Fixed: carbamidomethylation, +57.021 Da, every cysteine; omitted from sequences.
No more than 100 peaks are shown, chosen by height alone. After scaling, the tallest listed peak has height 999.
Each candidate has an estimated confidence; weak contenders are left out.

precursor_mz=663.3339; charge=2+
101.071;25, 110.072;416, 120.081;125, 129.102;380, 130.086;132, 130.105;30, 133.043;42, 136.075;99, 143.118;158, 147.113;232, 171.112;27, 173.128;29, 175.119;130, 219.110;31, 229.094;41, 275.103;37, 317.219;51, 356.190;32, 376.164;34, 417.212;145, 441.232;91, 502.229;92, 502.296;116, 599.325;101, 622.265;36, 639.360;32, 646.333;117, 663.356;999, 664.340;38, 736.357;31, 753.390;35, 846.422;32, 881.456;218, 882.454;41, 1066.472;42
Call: (pyro)-QYGIGANHGQGIK, 99%
Calculated mass: 1324.6524 Da
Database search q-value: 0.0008
Precursor neutral mass: 1324.653 Da
Ions assigned:
mz,ion
101.071,immonium Q
110.072,immonium H
129.102,y1-H2O
130.086,y1-NH3
130.105,y1-H2O iso1
136.075,immonium Y
143.118,internal-GI-CO
147.113,y1
171.112,internal-GI
275.103,b2
317.219,y3
356.190,internal-IGAN
441.232,y9(2+)
502.229,b5
502.296,y5
639.360,y6
753.390,y7
881.456,y9
882.454,y9 iso1
1066.472,b11

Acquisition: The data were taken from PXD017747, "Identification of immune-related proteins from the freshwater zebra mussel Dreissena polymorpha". The biological source of the sample is Dreissena polymorpha. Proteins were subjected to digestion with trypsin. The measurements were made on Q Exactive HF.